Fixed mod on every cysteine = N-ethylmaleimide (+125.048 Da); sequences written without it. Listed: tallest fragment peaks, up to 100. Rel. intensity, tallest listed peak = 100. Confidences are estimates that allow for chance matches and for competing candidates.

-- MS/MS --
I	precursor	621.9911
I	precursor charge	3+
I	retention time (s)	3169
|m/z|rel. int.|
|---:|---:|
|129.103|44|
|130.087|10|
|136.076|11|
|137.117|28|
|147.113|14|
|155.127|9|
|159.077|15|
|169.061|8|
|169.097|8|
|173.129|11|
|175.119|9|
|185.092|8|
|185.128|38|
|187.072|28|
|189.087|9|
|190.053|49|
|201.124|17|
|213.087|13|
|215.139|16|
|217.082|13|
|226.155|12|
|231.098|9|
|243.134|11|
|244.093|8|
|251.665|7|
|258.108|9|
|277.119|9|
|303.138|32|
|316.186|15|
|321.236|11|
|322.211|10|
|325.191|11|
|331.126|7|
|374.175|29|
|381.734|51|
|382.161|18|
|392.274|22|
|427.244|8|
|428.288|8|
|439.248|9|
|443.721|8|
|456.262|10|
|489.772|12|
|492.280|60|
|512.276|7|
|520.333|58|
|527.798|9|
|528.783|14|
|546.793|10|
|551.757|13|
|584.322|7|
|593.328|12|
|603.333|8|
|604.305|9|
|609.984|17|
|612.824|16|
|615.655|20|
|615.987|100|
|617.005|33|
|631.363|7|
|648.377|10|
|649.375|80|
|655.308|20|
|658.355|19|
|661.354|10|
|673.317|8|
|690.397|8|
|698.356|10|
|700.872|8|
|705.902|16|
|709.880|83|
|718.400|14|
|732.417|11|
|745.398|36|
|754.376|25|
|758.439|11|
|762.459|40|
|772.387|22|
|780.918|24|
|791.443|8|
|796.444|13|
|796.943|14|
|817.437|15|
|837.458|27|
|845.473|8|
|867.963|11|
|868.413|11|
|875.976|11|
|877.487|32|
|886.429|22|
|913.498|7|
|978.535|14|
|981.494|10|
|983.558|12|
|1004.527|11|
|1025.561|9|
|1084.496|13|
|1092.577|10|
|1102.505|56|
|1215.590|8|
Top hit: ETFR[Label:13C(6)15N(4)]EVNTDLEQAK[Label:13C(6)15N(2)]R[Label:13C(6)15N(4)] - 0.99
Modifications: a heavy SILAC label on R4, a heavy SILAC label on K14 and a heavy SILAC label on R15; Elemental formula: C59[13C]18H126N14[15N]10O28; Monoisotopic mass: 1862.9481 Da; Error: +1.8 ppm; Matched intensity: 45%; Bonds covered: 12 of 14; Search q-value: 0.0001; Source protein: Proline dehydrogenase 1, mitochondrial (slgA, Q04499); Position in protein: 486-500; Precursor neutral mass: 1862.951 Da
Assigned peaks:
y(1) 185.128
int TD-CO 189.087
b(2)-H2O 213.087
int LE-CO 215.139
int TD 217.082
b(2) 231.098
int LE 243.134
int EQ 258.108
y(5)-H2O++ 316.186
y(2) 321.236
y(5)++ 325.191
int NTD 331.126
y(6)++ 381.734
y(3) 392.274
y(7)++ 439.248
b(7)++ 443.721
y(8)++ 489.772
y(4) 520.333
y(9)++ 546.793
b(9)++ 551.757
precursor-H2O+++ 615.987
y(5)-H2O 631.363
y(5) 649.375
b(5)-H2O 655.308
b(5) 673.317
b(6)-H2O 754.376
y(6) 762.459
b(6) 772.387
y(13)++ 817.437
y(14)++ 867.963
b(7)-H2O 868.413
y(7) 877.487
b(7) 886.429
y(8) 978.535
b(9)-H2O 1084.496
y(9) 1092.577
b(9) 1102.505
b(10) 1215.590

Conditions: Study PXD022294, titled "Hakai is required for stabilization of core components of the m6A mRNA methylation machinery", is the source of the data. The biological material was derived from Drosophila melanogaster. Experimental condition: strain: S2R+; material: cells; silac mix: Hakai knockdown (heavy) vs lacZ control knockdown (light), forward. The proteins underwent trypsin digestion. MS instrument: Q Exactive Plus | fragmentation: HCD.